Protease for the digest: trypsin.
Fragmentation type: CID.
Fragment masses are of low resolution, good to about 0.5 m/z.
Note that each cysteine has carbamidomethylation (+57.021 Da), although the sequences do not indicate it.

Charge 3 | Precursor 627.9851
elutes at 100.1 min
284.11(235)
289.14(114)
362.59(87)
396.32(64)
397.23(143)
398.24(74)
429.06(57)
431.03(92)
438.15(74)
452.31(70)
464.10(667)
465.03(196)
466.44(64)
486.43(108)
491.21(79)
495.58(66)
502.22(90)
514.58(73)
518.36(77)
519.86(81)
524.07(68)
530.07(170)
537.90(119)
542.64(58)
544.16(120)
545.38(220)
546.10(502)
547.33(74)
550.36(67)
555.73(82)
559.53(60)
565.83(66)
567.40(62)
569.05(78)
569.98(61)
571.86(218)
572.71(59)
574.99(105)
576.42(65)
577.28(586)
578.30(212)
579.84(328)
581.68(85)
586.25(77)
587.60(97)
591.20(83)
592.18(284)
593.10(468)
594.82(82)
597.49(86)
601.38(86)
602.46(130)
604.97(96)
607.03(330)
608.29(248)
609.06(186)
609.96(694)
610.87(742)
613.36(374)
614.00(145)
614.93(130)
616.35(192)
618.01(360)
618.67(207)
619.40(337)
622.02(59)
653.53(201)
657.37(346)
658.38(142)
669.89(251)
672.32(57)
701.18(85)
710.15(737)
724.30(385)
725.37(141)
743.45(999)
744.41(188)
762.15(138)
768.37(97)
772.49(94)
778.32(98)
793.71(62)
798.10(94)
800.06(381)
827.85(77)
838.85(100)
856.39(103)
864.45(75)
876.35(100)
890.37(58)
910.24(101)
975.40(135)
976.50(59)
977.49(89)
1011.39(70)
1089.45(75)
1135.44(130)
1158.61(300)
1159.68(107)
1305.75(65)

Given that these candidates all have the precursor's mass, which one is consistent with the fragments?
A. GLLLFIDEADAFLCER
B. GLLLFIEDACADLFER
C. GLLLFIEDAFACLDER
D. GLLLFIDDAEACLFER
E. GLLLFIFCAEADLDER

GLLLFIDEADAFLCER, listed as A. Ion types: b and y; matched: 21 for A, 11 for B, 11 for C, 15 for D and 9 for E.

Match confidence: near certain
What each peak is: {"464.10": "y3 +CER", "577.28": "y4 +L", "289.14": "y4^2", "724.30": "y5 +F", "362.59": "y5^2", "910.24": "y7 +DA", "491.21": "y8^2 +A", "555.73": "y9^2 +E", "613.36": "y10^2 +D", "669.89": "y11^2 +I", "743.45": "y12^2 +F", "800.06": "y13^2 +L", "856.39": "y14^2 +L", "284.11": "b3 +GLL", "397.23": "b4 +L", "657.37": "b6 +FI", "772.49": "b7 +D", "1158.61": "b11", "579.84": "b11^2", "1305.75": "b12 +F", "653.53": "b12^2", "710.15": "b13^2 +L", "778.32": "y6-NH3", "544.16": "b10^2 or b5", "465.03": "y3 M+1", "578.30": "y4 M+1", "658.38": "b6 M+1", "725.37": "y5 M+1", "1159.68": "b11 M+1"}